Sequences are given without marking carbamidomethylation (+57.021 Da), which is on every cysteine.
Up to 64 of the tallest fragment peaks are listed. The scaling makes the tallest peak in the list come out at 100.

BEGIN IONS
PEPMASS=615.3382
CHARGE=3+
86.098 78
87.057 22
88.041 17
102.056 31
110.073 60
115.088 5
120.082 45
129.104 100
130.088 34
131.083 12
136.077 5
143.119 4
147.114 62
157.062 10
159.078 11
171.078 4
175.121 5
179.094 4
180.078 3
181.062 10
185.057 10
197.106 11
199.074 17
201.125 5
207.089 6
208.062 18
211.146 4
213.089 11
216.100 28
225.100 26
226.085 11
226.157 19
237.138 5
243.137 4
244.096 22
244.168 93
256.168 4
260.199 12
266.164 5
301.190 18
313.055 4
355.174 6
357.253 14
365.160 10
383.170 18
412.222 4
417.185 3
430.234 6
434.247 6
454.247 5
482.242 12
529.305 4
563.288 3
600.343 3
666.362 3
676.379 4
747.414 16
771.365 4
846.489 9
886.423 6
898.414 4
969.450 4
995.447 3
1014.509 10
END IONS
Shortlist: no peptide assigned

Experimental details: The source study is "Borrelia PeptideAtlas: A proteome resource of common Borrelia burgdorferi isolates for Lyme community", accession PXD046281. The biological material was derived from Borreliella burgdorferi.